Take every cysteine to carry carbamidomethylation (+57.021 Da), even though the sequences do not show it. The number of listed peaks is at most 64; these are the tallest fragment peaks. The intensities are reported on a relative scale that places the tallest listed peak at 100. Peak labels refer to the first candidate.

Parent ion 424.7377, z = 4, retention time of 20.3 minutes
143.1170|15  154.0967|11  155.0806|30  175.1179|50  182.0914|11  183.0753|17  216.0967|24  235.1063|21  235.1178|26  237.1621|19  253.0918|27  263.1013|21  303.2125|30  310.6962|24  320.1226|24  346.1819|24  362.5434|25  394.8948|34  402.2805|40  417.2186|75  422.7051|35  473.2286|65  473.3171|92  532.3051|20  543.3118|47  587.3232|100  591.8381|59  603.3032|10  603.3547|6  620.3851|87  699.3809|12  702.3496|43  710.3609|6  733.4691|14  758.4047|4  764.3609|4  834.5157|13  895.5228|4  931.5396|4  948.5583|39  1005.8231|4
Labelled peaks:
- y1, 175.12
- y2, 303.21
- y3, 402.28
- y4, 473.32
- y4^2, 237.16
- y5, 620.39
- y5^2, 310.70
- y6, 733.47
- y7, 834.52
- y8, 948.56
- y9^2, 543.31
- y9^3, 362.54
- y10^2, 591.84
- y10^3, 394.89
- y12^2, 699.38
- y5-NH3, 603.35
- y8-NH3, 931.54
- b2-H2O, 182.09
- b2-NH3, 183.08
- b8-H2O^2, 422.71
- b9-H2O^2, 473.23
- b11-H2O^2, 603.30
- internal TN, 216.10
- internal PH, 235.12
- internal PHNTLF, 710.36
Peptide call: QAVTNPHNTLFAVKR
Confidence in the match: 99%
PTMs: none
Error: +0.0 ppm
Matched intensity: 65%
Measured neutral mass: 1694.922 Da
Order not shown by the fragments: Q1-V3, T4-N5
Another precursor seems to contribute: FDGLAGNR (2+, m/z 425.21): b2 263.10, b3 320.12, y3 346.18, y4 417.22, y6 587.32, y7 702.35

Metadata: Proteolysis: trypsin. Instrument = Orbitrap Fusion Lumos; fragmentation = HCD.